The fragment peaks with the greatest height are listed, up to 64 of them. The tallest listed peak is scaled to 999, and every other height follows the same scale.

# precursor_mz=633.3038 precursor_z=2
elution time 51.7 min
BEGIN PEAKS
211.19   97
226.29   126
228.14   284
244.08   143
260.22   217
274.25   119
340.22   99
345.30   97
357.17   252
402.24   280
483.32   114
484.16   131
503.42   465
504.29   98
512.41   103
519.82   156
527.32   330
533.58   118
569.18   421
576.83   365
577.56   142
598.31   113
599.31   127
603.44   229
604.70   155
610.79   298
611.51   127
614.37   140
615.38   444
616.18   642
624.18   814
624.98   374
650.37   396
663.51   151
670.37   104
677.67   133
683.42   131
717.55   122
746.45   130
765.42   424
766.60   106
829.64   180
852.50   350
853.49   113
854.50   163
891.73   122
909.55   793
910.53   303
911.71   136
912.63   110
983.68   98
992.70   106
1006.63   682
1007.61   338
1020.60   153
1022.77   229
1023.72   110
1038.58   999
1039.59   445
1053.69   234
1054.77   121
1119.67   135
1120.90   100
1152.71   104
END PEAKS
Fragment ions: {"274.25": "y2 +VR", "345.30": "y3 +A", "402.24": "y4 +G", "503.42": "y5 +T", "650.37": "y6 +F", "765.42": "y7 +D", "852.50": "y8 +S", "909.55": "y9 +G", "1038.58": "y10 +E", "519.82": "y10++", "576.83": "y11++ +N", "228.14": "b2 +IN", "357.17": "b3 +E", "616.18": "b6 +GSD", "211.19": "b2-NH3", "340.22": "b3-NH3", "483.32": "b5-H2O", "484.16": "b5-NH3", "598.31": "b6-H2O", "599.31": "b6-NH3", "624.18": "prec-H2O++", "504.29": "y5 M+1", "766.60": "y7 M+1", "853.49": "y8 M+1", "910.53": "y9 M+1", "1039.59": "y10 M+1"}
Best match: INEGSDFTGAVR
Confidence: almost certain, 99%
Molecular formula: C53H84N16O20
Theoretical neutral mass: 1264.6048 Da
Share of listed intensity explained: 53%
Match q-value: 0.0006
Residues whose order the peaks leave open: V11-R12

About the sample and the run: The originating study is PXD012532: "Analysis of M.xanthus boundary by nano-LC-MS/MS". Taxonomy: Myxococcus xanthus DK 1622. The digest was prepared with trypsin. Fragment spectra were generated by CID and measured on LTQ Orbitrap Velos. Fragment m/z values are accurate only to about 0.5.